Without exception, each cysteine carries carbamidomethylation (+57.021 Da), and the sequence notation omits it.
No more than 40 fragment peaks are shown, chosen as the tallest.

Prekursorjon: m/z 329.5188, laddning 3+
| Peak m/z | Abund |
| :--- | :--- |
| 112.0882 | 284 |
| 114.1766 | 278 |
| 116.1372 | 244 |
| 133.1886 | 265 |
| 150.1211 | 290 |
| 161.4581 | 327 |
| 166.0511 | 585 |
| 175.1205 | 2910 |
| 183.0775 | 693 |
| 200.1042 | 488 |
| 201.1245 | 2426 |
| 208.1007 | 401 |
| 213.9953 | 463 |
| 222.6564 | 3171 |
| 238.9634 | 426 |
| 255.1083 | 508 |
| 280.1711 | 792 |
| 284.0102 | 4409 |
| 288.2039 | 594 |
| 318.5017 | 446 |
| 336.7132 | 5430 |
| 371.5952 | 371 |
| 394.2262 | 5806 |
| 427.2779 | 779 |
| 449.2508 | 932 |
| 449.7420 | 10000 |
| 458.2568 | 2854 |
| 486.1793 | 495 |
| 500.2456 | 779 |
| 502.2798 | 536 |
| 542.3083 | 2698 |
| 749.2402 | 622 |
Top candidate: AQDLDRIR
Assignment confidence: high
Modified residues: none | Molecular formula: C40H71N15O14 | Calculated mass: 985.5305 Da | Intensity explained: 74% | Bonds covered: 7 of 7 | From protein: Dystrobrevin alpha (DTNA, Q9Y4J8) | Protein positions: 24-31 | Taxon: Homo sapiens | Neutral mass: 985.535 Da
What each peak is: 449.7420 (y7-NH3^2), 394.2262 (y6^2), 336.7132 (y5^2), 222.6564 (y3^2), 175.1205 (y1), 458.2568 (y7^2), 542.3083 (y4-NH3), 449.2508 (y7-H2O^2), 280.1711 (y4^2), 427.2779 (y3-NH3), 500.2456 (internal-DLDR), 183.0775 (b2-NH3), 288.2039 (y2), 200.1042 (b2), 112.0882 (immonium R-NH3)

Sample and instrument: Derived from Homo sapiens. The protease here was trypsin. Peptides were fragmented with HCD.